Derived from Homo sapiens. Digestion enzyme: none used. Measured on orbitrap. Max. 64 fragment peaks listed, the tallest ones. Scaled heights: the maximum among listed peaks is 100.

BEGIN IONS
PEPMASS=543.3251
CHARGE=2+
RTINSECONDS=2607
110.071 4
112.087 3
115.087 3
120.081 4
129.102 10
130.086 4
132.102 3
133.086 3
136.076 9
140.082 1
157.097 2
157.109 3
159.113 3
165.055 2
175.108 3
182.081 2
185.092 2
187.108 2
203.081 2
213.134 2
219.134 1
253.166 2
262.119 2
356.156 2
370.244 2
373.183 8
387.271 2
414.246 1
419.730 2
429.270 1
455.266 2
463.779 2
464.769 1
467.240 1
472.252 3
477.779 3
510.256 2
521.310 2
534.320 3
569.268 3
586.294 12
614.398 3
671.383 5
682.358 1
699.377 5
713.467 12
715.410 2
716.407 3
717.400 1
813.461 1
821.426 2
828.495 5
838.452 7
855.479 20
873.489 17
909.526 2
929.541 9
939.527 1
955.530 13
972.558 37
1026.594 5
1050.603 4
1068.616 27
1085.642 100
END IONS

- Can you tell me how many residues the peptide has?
  9 residues.

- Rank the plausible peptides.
  RTDVNIRVI
Confidence in the match: near certain, 99%

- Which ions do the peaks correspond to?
  132.102  y1
387.271  y3
614.398  y5
713.467  y6
828.495  y7
929.541  y8
373.183  b3
472.252  b4
586.294  b5
699.377  b6
855.479  b7
477.779  b8^2+
370.244  y3-NH3
356.156  b3-NH3
569.268  b5-NH3
682.358  b6-NH3
838.452  b7-NH3
419.730  b7-NH3^2+
671.383  a6
534.320  prec-H2O^2+
1085.642  prec
112.087  Imm-R-NH3